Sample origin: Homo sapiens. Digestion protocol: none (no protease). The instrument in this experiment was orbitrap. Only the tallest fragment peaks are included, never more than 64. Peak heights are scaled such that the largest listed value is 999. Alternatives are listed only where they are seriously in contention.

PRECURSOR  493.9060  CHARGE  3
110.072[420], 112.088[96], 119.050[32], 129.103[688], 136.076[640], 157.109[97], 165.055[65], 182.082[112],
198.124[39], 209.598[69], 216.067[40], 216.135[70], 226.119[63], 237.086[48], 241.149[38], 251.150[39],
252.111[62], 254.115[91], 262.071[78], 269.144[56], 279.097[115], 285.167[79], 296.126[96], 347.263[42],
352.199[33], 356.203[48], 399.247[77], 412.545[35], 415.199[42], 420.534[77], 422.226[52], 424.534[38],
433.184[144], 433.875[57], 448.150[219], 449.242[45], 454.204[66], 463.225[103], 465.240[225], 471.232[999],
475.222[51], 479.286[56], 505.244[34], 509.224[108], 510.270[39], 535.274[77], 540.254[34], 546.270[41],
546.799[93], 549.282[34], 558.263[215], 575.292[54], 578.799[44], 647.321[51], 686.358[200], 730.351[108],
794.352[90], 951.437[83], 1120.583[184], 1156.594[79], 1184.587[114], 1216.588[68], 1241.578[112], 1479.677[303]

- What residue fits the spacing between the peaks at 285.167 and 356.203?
  The observed gap, 71.036, agrees with the residue mass of alanine (A), 71.037.

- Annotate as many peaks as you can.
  {"471.232": "b4", "136.076": "immonium Y", "110.072": "immonium H", "558.263": "b5", "686.358": "b6", "1120.583": "b10-CH4SO", "433.184": "y3", "279.097": "y2-NH3", "1184.587": "b10", "182.082": "y1", "730.351": "y6-CH4SO", "112.088": "immonium R-NH3", "296.126": "y2", "794.352": "y6", "285.167": "b2", "1156.594": "a10", "216.135": "int SK", "454.204": "b4-NH3", "252.111": "int HN", "647.321": "y5", "356.203": "b3", "546.270": "y4", "198.124": "int SK-H2O", "251.150": "int LH", "540.254": "b5-H2O", "505.244": "y8++", "352.199": "int TLH"}

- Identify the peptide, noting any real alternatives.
  RQADSKM(ox)TLHNY
Certainty: 0.99